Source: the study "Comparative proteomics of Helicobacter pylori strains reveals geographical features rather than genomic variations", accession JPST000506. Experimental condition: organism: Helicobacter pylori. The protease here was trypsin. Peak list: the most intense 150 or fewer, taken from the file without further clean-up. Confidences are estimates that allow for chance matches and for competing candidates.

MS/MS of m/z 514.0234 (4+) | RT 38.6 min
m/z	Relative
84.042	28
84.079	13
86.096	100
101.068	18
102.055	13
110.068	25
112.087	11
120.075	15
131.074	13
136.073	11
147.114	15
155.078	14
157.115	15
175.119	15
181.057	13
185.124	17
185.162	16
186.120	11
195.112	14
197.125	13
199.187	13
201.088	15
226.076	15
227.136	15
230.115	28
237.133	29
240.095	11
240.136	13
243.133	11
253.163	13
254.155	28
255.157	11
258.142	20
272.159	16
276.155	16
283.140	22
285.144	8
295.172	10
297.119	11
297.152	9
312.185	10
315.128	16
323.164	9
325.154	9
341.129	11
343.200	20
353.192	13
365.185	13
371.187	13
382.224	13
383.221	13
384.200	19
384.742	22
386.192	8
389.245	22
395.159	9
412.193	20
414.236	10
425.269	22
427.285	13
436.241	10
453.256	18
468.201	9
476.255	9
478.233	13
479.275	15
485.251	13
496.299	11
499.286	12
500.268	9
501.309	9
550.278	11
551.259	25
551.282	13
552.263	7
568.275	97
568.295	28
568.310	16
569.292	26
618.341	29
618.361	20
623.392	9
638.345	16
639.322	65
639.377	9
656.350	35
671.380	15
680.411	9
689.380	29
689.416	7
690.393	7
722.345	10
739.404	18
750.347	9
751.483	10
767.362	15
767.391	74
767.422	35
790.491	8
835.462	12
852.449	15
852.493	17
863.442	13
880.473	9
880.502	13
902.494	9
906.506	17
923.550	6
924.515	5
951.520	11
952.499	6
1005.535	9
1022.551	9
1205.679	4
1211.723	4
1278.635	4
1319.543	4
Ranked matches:
- RPQADAQLAAENVATQLEK	99%
Formula: C86H145N27O31
Calculated monoisotopic mass: 2052.0600 Da
Precursor mass error: +2.2 ppm
Measured neutral mass: 2052.064 Da
Residues whose order the peaks leave open: R1-P2, N12-V13, T15-Q16
Fragment assignments: y1 at 147.114, y2 at 276.155, y3 at 389.245, y5 at 618.341, y6 at 689.380, y8 at 902.494, b2 at 254.155, b3 at 382.224, b4 at 453.256, b4^2+ at 227.136, b5 at 568.275, b6 at 639.322, b7 at 767.391, b7^2+ at 384.200, b8 at 880.473, b9 at 951.520, b9^2+ at 476.255, b10 at 1022.551, y2-H2O at 258.142, y3-H2O^2+ at 186.120, y4-H2O at 499.286, y4-NH3 at 500.268, y6-H2O at 671.380, b2-NH3 at 237.133, b3-NH3 at 365.185, b4-NH3 at 436.241, b5-H2O at 550.278, b5-NH3 at 551.259, b7-NH3 at 750.347, b8-NH3 at 863.442, b10-NH3 at 1005.535, a4 at 425.269, internal AE at 201.088, internal TQ at 230.115, internal LE at 243.133, internal VAT at 272.159, internal QAD at 315.128, internal TQL at 343.200, internal PQAD at 412.193, internal ATQL at 414.236, imm. K-NH3 at 84.079, imm. L/I at 86.096, imm. E at 102.055, imm. R-NH3 at 112.087, b2 isotope at 255.157, b5-NH3 isotope at 552.263, y6 isotope at 690.393